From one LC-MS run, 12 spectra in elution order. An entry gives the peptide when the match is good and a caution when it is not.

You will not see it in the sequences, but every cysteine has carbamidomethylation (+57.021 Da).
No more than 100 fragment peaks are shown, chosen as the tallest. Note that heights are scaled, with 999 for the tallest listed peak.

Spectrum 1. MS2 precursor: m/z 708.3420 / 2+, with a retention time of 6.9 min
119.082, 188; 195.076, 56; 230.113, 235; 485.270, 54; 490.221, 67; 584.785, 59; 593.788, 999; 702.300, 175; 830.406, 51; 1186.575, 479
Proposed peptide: TQPGTTKPDEGD(me)R [0.25]; else TQPGTTKPDE(me)GDR [0.10]
The peaks do not settle the modification site.
Peak identities (first sequence):
mz,ion
490.221,y(4)
702.300,y(6)
830.406,y(7)
1186.575,y(11)
593.788,y(11)++
230.113,b(2)
584.785,y(11)-H2O++
485.270,PGTTK internal

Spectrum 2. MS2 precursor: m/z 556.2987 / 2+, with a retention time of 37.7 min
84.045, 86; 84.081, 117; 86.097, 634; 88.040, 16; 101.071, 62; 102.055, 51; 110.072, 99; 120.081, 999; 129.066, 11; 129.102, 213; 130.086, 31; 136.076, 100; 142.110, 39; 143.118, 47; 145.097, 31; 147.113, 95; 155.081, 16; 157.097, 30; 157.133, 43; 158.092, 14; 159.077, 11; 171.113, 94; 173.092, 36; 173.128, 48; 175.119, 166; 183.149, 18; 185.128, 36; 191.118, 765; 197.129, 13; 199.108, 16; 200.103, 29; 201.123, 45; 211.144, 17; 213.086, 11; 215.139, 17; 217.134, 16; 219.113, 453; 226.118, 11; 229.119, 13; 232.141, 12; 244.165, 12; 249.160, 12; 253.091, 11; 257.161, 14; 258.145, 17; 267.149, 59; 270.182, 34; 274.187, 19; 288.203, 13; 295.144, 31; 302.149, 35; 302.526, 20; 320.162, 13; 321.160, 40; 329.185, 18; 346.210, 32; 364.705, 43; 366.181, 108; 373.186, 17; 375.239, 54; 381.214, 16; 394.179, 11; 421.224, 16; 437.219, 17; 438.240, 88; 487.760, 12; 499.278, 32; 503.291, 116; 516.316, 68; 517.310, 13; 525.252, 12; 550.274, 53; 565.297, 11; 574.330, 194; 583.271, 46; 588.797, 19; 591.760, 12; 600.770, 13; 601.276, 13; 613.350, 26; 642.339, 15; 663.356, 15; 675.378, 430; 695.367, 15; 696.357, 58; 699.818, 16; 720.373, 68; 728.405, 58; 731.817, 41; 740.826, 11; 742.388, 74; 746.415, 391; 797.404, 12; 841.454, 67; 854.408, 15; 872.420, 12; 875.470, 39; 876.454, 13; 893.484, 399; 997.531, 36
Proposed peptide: no peptide assigned

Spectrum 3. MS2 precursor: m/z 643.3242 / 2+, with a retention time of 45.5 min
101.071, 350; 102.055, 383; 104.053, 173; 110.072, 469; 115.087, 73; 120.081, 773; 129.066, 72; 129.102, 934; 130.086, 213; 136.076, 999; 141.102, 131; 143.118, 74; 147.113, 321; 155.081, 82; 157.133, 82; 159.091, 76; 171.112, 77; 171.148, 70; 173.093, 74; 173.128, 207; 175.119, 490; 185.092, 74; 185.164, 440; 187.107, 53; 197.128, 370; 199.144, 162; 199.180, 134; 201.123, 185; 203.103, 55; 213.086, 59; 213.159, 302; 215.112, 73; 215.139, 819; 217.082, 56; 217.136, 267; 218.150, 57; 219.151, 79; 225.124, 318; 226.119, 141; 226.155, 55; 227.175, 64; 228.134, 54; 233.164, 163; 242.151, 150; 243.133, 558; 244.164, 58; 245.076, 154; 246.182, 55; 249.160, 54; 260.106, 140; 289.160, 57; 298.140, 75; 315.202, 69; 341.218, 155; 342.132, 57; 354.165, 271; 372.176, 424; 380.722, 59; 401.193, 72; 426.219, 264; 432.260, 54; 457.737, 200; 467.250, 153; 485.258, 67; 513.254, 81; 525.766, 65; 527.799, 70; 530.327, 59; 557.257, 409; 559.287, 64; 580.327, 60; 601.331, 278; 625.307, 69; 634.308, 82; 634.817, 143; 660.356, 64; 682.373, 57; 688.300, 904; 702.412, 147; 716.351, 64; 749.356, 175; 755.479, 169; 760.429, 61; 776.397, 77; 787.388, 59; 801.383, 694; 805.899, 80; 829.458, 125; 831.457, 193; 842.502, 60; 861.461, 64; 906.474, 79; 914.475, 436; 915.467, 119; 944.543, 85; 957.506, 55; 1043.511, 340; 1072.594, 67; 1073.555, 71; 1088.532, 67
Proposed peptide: ELEILMMHNR [0.50]; else ELELLMMHNR [0.50]
These differ only by I and L, which have the same mass.
Peak identities (first sequence):
mz,ion
175.119,y(1)
289.160,y(2)
426.219,y(3)
557.257,y(4)
688.300,y(5)
801.383,y(6)
401.193,y(6)++
914.475,y(7)
457.737,y(7)++
1043.511,y(8)
243.133,b(2)
372.176,b(3)
485.258,b(4)
513.254,y(8)-H2O++
225.124,b(2)-H2O
354.165,b(3)-H2O
467.250,b(4)-H2O
580.327,b(5)-H2O
102.055,a(1)
215.139,a(2)
634.308,precursor-H2O++
199.180,IL-CO internal
227.175,IL internal
104.053,immonium M
110.072,immonium H

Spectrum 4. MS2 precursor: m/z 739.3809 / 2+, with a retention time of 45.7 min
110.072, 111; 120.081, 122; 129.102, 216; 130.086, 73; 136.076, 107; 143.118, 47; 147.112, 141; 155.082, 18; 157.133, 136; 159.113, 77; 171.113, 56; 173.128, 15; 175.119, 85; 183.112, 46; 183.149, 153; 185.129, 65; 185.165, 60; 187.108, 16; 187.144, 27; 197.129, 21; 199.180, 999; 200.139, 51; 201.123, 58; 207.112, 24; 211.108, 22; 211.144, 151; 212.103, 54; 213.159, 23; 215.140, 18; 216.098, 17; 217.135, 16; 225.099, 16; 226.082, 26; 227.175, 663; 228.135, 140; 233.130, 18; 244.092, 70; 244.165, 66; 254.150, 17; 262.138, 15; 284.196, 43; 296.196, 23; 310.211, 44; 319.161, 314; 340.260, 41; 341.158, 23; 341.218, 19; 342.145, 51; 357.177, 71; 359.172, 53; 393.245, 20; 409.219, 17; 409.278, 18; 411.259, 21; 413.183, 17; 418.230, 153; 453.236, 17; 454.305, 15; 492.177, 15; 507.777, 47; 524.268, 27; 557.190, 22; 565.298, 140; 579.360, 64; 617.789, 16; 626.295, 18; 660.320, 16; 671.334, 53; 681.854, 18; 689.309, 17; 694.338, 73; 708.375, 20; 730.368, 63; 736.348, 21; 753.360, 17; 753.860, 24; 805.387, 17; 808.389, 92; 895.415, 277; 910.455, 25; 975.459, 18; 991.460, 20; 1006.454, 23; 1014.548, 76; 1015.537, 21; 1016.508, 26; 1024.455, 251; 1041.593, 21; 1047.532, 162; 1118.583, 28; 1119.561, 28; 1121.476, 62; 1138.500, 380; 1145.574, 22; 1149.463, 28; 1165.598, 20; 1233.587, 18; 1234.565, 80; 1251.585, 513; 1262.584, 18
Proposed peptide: unidentified

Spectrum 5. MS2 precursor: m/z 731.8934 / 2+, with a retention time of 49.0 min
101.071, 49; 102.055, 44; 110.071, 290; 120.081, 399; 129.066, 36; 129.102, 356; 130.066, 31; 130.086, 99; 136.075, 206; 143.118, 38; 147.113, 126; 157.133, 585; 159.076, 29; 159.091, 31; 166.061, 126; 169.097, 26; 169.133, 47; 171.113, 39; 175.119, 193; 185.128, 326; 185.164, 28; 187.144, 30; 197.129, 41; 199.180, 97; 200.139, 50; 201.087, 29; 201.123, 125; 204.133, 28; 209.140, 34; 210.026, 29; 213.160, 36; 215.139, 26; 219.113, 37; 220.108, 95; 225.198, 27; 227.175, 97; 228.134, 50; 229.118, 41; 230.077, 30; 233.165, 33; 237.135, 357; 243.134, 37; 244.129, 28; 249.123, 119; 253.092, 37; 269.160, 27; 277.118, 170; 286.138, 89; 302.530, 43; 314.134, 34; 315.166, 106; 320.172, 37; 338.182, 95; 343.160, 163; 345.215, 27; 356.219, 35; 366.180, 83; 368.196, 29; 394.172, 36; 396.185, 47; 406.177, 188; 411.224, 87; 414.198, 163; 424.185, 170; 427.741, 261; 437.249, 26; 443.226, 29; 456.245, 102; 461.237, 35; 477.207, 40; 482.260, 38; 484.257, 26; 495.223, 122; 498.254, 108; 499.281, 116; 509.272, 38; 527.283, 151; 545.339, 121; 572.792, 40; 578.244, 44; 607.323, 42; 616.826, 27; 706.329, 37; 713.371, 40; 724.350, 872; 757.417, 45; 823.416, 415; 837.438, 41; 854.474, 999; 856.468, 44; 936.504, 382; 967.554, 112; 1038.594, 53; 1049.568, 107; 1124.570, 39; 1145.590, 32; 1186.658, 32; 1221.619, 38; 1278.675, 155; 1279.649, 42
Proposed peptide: EFFALPPDEKLR at M+1 [0.99]
Peak identities:
mz,ion
175.119,y(1)
545.339,y(4)
757.417,y(6)
854.474,y(7)
427.741,y(7)++
967.554,y(8)
1038.594,y(9)
277.118,b(2)
424.185,b(3)
495.223,b(4)
837.438,y(7)-NH3
406.177,b(3)-H2O
477.207,b(4)-H2O
102.055,a(1)
249.123,a(2)
396.185,a(3)
366.180,FFA internal
120.081,immonium F

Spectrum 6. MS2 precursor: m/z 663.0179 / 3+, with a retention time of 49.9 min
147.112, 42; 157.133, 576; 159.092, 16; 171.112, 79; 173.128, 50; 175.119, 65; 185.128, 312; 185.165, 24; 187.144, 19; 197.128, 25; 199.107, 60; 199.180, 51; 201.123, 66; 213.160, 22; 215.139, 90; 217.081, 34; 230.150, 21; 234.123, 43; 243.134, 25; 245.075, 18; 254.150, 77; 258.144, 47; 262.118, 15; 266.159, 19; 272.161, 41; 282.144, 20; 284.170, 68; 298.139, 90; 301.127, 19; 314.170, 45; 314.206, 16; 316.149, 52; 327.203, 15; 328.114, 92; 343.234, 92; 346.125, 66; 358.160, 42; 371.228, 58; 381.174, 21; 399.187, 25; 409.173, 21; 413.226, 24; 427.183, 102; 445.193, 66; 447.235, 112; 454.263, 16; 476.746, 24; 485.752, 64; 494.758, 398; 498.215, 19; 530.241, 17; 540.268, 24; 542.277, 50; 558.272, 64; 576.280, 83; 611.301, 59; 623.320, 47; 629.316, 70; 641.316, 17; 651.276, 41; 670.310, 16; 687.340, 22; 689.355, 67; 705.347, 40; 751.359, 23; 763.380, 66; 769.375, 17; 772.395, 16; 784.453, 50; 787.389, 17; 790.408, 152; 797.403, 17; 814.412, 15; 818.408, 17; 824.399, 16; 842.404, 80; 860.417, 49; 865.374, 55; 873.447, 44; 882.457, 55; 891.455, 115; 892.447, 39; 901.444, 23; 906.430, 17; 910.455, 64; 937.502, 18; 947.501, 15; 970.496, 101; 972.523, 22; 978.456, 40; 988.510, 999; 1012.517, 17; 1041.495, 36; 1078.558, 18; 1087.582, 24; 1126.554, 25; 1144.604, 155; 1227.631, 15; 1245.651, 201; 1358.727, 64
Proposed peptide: no reliable match

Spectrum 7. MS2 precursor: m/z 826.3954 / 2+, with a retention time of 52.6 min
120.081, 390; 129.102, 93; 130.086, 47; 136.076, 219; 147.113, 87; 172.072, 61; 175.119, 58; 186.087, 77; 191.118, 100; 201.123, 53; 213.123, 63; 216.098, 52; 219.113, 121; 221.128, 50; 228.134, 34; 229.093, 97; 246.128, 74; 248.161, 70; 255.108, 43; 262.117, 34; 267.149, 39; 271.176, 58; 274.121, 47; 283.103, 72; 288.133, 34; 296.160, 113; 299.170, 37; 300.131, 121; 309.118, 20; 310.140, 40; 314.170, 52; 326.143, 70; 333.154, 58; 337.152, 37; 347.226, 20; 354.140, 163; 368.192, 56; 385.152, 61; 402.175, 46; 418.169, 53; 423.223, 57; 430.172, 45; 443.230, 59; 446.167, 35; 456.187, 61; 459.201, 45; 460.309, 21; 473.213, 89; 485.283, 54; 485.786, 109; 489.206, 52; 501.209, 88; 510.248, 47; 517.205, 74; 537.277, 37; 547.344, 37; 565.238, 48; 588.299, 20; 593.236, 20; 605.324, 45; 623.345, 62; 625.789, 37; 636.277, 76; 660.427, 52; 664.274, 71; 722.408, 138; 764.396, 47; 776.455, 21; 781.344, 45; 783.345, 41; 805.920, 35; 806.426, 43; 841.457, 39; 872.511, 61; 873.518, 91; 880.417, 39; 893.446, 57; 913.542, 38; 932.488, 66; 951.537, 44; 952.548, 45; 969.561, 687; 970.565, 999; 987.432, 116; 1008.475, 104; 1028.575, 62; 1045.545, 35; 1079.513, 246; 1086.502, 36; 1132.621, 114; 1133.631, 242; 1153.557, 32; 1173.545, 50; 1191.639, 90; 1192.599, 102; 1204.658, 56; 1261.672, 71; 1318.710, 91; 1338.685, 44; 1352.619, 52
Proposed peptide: AGGICIADEVQSGFAR at M+1 [0.90]
Peak identities:
mz,ion
175.119,y(1)
537.277,y(5)
764.396,y(7)
893.446,y(8)
1008.475,y(9)
1079.513,y(10)
1192.599,y(11)
1352.619,y(12)
186.087,b(3)
299.170,b(4)
459.201,b(5)
271.176,a(4)
120.081,immonium F

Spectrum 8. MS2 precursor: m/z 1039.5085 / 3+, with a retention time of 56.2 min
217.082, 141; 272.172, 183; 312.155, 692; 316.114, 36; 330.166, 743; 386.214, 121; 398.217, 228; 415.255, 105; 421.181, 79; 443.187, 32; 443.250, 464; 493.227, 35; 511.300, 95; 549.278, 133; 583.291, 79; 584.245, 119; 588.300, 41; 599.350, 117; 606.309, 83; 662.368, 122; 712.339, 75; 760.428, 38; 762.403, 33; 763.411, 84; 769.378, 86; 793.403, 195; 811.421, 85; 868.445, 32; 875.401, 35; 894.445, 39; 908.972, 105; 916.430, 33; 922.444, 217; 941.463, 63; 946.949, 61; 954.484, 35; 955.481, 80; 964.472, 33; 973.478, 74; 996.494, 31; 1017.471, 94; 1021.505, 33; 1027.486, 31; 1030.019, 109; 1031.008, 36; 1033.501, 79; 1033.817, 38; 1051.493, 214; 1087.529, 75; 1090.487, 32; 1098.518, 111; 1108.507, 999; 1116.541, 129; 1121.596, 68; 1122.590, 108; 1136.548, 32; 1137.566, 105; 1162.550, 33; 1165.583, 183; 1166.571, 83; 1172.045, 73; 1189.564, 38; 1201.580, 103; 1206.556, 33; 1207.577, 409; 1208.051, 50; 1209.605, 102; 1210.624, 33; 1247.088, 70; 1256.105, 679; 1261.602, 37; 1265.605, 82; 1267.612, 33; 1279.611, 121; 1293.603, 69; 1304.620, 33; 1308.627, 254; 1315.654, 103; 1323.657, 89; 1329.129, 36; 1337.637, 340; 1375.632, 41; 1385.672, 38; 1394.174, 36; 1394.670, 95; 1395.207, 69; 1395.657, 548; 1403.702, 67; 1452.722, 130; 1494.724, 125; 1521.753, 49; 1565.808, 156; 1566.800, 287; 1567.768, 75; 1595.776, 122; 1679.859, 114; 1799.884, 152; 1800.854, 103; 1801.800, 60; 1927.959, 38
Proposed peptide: unassigned

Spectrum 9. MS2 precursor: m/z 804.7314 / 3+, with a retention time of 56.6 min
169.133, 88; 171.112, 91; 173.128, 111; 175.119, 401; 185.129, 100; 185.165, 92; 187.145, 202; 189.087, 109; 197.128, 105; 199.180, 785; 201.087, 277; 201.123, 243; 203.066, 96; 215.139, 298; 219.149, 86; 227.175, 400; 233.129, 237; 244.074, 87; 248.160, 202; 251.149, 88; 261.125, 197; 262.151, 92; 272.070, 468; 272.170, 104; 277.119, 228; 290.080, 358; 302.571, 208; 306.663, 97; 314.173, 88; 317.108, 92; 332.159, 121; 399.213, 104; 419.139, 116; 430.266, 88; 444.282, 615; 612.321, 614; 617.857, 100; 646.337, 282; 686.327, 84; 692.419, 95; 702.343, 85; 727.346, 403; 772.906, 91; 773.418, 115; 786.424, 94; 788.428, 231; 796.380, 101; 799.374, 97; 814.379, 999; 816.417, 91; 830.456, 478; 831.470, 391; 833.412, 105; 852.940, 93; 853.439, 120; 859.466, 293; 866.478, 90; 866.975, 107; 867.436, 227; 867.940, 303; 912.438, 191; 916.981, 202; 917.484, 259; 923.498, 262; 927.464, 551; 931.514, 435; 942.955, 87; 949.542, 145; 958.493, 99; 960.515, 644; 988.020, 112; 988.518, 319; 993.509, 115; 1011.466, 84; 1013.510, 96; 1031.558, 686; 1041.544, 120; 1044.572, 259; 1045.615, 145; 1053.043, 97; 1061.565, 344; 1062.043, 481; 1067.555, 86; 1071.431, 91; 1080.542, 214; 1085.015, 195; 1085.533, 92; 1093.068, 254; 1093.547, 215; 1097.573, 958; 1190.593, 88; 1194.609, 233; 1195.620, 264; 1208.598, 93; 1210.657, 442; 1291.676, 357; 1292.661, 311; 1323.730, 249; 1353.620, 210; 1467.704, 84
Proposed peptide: ECFENGTLHLIGLLSDGGVHSR at M+1 [0.99]
Peak identities:
mz,ion
175.119,y(1)
262.151,y(2)
399.213,y(3)
612.321,y(6)
306.663,y(6)++
727.346,y(7)
814.379,y(8)
927.464,y(9)
1097.573,y(11)
1210.657,y(12)
1323.730,y(13)
866.478,y(17)++
923.498,y(18)++
988.020,y(19)++
1061.565,y(20)++
290.080,b(2)
686.327,b(12)++
1080.542,y(11)-NH3
1053.043,y(20)-NH3++
272.070,b(2)-H2O
419.139,b(3)-H2O
1071.431,b(9)-NH3
1353.620,b(12)-H2O
1467.704,b(13)-NH3
317.108,SDGG internal
866.975,y(17)++ iso1
988.518,y(19)++ iso1

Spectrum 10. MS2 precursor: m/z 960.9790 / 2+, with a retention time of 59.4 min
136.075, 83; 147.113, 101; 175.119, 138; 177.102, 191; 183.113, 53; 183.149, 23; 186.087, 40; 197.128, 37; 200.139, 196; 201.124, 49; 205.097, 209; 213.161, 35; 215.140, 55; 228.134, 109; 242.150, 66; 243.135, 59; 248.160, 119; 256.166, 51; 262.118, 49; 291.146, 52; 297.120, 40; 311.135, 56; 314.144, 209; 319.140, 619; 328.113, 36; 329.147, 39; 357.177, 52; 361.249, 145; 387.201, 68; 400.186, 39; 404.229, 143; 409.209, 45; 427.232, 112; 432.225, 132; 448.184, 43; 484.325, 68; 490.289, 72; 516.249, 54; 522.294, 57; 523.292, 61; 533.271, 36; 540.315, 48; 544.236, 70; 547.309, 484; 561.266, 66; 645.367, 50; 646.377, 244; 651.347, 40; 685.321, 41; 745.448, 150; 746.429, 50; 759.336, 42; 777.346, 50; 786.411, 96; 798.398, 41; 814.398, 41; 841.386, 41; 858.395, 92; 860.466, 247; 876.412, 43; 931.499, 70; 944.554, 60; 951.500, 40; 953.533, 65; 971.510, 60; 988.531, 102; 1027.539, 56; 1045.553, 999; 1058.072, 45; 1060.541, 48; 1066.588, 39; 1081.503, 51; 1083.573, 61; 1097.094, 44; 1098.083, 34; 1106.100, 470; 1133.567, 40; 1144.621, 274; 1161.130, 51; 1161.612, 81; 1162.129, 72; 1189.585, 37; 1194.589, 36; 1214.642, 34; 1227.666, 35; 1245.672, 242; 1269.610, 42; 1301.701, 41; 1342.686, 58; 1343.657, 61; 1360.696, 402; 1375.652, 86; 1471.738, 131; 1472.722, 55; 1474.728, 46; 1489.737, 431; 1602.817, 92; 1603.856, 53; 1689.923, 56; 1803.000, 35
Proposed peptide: GFNIEDVVGEDVVGELTK at M+1 [0.90]
Peak identities:
mz,ion
147.113,y(1)
248.160,y(2)
361.249,y(3)
490.289,y(4)
547.309,y(5)
646.377,y(6)
745.448,y(7)
860.466,y(8)
205.097,b(2)
319.140,b(3)
432.225,b(4)
561.266,b(5)
971.510,y(9)-H2O
1342.686,y(13)-NH3
544.236,b(5)-NH3
177.102,a(2)
291.146,a(3)
404.229,a(4)
533.271,a(5)
256.166,VVG internal
357.177,NIE internal

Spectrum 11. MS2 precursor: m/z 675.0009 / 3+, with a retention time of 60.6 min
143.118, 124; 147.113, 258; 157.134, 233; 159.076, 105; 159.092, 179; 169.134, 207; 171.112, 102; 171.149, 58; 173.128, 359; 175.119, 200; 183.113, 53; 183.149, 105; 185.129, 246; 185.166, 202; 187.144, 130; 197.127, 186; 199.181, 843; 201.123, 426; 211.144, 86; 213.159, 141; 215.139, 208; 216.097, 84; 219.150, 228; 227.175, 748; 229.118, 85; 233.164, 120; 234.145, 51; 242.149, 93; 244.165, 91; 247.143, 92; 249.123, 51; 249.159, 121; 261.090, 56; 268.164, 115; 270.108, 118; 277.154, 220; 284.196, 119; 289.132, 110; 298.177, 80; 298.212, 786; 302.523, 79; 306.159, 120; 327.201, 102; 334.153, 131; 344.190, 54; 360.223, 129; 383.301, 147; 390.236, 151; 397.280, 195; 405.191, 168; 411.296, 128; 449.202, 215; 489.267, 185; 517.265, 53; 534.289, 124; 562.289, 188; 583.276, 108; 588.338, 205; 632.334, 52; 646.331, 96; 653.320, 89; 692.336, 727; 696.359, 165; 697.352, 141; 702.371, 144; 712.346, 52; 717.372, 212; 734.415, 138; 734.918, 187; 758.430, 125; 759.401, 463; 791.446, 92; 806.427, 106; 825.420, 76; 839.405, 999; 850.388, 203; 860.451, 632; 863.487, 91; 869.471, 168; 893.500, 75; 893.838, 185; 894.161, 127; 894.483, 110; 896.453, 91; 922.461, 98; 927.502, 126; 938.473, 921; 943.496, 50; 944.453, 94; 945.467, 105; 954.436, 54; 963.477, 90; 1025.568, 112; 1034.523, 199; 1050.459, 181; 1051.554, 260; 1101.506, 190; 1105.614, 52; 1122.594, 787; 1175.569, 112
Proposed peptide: WFALQAM(ox)SDVPGNVENVK at M+2 [0.65]; else WFALQAMSDVP(ox)GNVENVK at M+2 [0.25]
The peaks do not settle the modification site.
Peak identities (first sequence):
mz,ion
147.113,y(1)
360.223,y(3)
489.267,y(4)
588.338,y(5)
702.371,y(6)
759.401,y(7)
334.153,b(2)
405.191,b(3)
646.331,b(5)
717.372,b(6)
306.159,a(2)
159.092,immonium W

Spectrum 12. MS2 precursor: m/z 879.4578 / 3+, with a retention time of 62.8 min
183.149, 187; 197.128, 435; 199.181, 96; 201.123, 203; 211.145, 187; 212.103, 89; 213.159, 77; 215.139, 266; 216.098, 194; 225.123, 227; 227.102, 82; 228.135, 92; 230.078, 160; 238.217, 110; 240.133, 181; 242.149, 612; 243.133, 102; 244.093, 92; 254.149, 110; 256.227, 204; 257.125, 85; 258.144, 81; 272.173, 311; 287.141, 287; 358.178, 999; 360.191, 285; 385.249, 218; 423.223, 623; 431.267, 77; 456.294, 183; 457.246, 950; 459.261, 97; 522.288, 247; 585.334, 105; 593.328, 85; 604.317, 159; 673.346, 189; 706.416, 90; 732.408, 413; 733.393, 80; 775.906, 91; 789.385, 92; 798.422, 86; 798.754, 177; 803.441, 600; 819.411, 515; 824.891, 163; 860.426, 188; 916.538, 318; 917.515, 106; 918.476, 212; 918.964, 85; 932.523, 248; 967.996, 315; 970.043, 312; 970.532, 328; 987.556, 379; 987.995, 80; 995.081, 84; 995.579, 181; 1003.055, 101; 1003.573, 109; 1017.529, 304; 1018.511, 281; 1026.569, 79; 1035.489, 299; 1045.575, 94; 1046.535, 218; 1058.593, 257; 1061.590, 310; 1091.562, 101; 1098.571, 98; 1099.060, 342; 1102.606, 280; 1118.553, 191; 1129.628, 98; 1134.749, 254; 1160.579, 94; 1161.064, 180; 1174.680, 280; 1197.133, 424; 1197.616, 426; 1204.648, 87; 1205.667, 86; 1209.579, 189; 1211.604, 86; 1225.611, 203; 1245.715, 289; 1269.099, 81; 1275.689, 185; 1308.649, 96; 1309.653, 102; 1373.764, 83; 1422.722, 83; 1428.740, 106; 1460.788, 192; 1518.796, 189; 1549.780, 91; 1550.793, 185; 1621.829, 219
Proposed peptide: SSSIEGIEKWPYEAAALAFEAIPR at M+1 [0.60]; else SSSIEGIEKWPYEAAAIAFEAIPR at M+1 [0.30]
These differ only by I and L, which have the same mass.
Peak identities (first sequence):
mz,ion
272.173,y(2)
385.249,y(3)
456.294,y(4)
585.334,y(5)
732.408,y(6)
803.441,y(7)
916.538,y(8)
987.556,y(9)
1058.593,y(10)
1129.628,y(11)
1518.796,y(14)
789.385,b(14)++
824.891,b(15)++
860.426,b(16)++
970.532,y(9)-NH3
244.093,b(3)-H2O

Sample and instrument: The digest was prepared with trypsin. Note that the instrument was Q Exactive HF.